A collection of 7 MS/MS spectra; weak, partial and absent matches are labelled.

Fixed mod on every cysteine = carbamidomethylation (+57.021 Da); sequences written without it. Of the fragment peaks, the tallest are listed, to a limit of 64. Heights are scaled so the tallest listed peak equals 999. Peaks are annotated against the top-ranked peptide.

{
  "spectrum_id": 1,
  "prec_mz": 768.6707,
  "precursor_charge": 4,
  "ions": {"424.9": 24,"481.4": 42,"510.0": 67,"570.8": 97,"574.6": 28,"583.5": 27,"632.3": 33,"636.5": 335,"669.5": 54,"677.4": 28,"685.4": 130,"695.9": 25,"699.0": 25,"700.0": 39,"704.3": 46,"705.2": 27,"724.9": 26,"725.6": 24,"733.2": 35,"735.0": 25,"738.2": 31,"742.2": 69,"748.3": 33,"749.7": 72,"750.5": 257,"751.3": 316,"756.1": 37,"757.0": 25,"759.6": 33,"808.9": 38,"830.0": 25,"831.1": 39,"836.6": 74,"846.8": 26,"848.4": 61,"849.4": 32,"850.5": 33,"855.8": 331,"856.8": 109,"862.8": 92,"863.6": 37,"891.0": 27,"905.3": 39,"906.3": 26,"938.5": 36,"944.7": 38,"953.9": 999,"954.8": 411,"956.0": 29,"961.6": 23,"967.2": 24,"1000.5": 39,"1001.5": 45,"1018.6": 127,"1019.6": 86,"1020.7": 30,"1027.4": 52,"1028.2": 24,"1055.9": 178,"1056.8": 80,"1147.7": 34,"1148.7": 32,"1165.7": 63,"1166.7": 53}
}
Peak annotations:
570.8: y16+++
636.5: y18+++
685.4: y19+++
848.4: b7
849.4: b7 isotope
855.8: y16++
862.8: y24+++
953.9: y18++
961.6: b8
1018.6: b9
1019.6: b9 isotope
1055.9: y20++
1165.7: b10
1166.7: b10 isotope
Putative IDs:
#1 QMLIYQALGFPVPTFGHVSLILAPDKSK isolated at M+1	90%
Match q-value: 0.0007

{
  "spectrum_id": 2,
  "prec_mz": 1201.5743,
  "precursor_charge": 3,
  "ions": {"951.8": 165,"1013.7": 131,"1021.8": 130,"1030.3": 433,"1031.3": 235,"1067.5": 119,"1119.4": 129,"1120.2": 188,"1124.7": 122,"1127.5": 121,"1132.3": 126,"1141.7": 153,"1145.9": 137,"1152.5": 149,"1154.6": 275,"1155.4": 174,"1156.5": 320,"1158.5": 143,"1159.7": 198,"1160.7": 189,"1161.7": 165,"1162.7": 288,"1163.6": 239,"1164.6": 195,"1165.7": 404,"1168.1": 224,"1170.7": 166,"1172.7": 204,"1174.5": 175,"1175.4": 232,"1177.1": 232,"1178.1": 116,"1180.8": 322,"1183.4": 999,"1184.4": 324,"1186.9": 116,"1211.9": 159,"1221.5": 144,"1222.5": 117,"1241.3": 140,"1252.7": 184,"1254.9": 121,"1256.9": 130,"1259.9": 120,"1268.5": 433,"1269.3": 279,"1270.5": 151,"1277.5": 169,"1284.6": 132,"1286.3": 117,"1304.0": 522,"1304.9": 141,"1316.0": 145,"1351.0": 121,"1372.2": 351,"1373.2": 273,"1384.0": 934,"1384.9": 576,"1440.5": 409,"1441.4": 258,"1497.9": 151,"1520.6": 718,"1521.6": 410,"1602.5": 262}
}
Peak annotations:
1021.8: y9
1067.5: b9
1180.8: b10
1183.4: y21++
1221.5: y11
1222.5: y11 isotope
1268.5: y23++
1304.0: y24++
1384.0: y25++
1440.5: y26++ or b26-H2O++
1497.9: y13
1520.6: y27++
1602.5: y28++
Putative IDs:
#1 LTNAYCICALGGAEN[Deamidated]FYSVFEAELSDHIPVIK	55%
#2 LTNAYCICALGGAENFYSVFEAELSDHIPVIK isolated at M+1	30%

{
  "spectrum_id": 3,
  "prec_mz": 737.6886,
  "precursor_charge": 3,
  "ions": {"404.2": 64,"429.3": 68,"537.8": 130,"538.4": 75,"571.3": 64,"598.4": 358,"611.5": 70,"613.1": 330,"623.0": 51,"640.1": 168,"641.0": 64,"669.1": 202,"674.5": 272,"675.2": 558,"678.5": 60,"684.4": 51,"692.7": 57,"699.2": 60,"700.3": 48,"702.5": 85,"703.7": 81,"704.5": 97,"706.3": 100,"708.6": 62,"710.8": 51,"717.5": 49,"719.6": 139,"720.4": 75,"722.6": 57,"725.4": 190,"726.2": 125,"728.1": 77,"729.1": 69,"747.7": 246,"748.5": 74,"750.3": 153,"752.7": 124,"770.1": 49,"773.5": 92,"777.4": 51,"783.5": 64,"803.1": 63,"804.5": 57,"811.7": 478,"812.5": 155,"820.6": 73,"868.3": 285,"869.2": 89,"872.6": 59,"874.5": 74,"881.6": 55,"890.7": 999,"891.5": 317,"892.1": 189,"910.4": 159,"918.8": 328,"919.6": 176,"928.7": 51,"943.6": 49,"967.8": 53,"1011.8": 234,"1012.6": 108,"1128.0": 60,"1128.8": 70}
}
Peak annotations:
537.8: y8++
571.3: b5-H2O
611.5: y9++
613.1: y15+++
640.1: y10++
674.5: b12++
703.7: y11++
747.7: y12++
804.5: b7
811.7: y13++
868.3: y14++
892.1: b15++
918.8: y15++
1011.8: y16++
Putative IDs:
#1 STWTLQSQGFPNQCFRPR isolated at M+1	95%
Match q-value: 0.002

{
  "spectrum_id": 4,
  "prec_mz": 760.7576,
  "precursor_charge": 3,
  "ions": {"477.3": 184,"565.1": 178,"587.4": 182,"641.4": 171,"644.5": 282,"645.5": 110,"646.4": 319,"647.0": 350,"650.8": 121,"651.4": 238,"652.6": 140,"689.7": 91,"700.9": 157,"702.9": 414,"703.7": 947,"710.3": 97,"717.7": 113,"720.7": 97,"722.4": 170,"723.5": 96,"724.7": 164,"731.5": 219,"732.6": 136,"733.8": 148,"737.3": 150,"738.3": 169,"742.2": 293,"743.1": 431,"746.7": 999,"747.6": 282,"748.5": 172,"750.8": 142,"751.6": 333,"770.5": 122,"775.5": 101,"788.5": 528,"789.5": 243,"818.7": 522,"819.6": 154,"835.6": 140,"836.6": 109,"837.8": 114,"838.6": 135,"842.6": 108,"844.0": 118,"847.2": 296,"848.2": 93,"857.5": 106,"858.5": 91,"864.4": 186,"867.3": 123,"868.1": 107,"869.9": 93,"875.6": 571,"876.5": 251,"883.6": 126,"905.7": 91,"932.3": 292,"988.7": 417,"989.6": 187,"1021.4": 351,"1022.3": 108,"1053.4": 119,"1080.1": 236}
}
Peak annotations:
587.4: y5
644.5: y6
645.5: y6 isotope
646.4: b11++
689.7: y13++
702.9: b12++
731.5: y7
732.6: y7 isotope
746.7: b13++
770.5: y8-H2O
788.5: y8
818.7: b15++
847.2: b16++
857.5: y9-H2O
875.6: y9
876.5: y9 isotope
932.3: b18++
988.7: b19++ or y10
1053.4: b20++
Putative IDs:
#1 KTHPDLPIILYISGSGGLLER isolated at M+1	99%
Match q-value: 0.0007

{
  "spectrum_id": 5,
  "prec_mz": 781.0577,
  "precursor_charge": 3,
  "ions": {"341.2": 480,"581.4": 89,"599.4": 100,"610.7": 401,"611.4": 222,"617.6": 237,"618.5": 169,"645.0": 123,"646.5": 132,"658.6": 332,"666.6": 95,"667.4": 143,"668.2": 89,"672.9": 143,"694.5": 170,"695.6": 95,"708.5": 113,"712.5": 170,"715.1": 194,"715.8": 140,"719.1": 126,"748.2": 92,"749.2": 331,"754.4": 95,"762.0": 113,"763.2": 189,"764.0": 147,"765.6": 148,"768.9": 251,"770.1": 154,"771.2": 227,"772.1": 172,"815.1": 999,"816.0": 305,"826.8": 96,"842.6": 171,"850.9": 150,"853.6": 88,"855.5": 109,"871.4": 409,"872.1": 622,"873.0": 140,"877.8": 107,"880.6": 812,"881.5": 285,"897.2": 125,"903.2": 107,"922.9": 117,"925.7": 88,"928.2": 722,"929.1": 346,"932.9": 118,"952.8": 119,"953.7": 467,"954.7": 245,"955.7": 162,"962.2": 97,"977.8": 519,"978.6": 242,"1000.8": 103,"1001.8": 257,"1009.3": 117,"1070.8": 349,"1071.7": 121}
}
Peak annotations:
581.4: b6-H2O or y15+++
599.4: b6
694.5: b7-H2O
695.6: b7-H2O isotope
712.5: b7
815.1: y14++
871.4: y15++
880.6: b9
881.5: b9 isotope
928.2: y16++
977.8: y17++
1070.8: y19++
Putative IDs:
#1 VTSVVLIAPSSDTHTFNMHQR isolated at M+1	75%
#2 VTSVVLIAPSSDTHTFN[Deamidated]MHQR	5%

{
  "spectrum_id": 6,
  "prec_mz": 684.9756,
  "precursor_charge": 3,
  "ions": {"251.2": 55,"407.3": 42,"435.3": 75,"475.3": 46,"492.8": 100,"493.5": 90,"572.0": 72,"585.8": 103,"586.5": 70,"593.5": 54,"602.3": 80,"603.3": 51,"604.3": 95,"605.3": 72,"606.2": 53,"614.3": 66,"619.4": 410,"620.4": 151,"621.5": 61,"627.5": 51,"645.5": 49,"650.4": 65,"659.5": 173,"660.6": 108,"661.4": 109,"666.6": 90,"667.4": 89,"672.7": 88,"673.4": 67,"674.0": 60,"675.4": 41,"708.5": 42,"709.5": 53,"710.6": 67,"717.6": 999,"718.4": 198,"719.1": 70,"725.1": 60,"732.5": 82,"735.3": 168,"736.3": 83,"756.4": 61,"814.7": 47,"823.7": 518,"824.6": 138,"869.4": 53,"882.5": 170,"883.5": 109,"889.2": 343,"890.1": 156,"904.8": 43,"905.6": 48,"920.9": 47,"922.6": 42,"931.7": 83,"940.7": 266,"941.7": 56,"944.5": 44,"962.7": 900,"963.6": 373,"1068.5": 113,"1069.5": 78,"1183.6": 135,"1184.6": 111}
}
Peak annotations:
407.3: b3
435.3: b7++
475.3: y3
492.8: b8++
585.8: b9++
602.3: b5-NH3
604.3: y4
619.4: b5
620.4: b5 isotope
650.4: b10-H2O++
659.5: b10++
717.6: y10++
725.1: b11++
732.5: b6
735.3: y5
736.3: y5 isotope
823.7: y12++
869.4: b7
882.5: y6
883.5: y6 isotope
889.2: y13++
962.7: y14++
1068.5: y7
1069.5: y7 isotope
1183.6: y8
1184.6: y8 isotope
Putative IDs:
#1 KFMPDIHDWFMENWR isolated at M+1	99%
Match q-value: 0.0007

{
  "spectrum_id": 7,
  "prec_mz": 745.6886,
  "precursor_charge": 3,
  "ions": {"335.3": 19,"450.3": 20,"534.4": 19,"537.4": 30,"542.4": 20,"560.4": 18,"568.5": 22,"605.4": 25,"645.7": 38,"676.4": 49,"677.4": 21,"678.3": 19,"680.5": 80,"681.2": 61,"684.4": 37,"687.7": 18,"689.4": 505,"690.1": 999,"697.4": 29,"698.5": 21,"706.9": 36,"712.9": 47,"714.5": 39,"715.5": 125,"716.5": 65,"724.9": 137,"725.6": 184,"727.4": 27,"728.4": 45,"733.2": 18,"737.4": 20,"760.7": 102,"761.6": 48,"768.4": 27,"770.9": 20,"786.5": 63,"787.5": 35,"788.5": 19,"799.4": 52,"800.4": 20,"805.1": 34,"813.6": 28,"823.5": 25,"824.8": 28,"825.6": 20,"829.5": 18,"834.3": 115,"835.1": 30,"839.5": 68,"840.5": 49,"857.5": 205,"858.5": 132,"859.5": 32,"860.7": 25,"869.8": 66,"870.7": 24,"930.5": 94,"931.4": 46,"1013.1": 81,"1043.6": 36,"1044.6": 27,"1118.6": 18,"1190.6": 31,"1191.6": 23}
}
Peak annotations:
568.5: b5
680.5: y13-H2O++
689.4: y13++
715.5: b6
716.5: b6 isotope
724.9: y14++
760.7: y15++
768.4: b7-H2O
786.5: b7
787.5: b7 isotope
823.5: y7
834.3: y16++
839.5: b8-H2O
857.5: b8
858.5: b8 isotope
869.8: y17++
930.5: b18++
Putative IDs:
#1 YSFVAFAAPPSGSEDYVADIK isolated at M+1	90%
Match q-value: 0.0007

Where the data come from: The material is from Chlamydomonas reinhardtii. Sample conditions: run type: fraction series; strain: UTEX 2337 (cell wall-less); material: whole cells; extract: nuclear extract (CelLytic PN kit); method: size exclusion fractionation (BioSep-SEC-s4000), Orbitrap Fusion; fraction: 34. Peptides were produced with trypsin as the protease. Fragment tolerance: 0.5 m/z.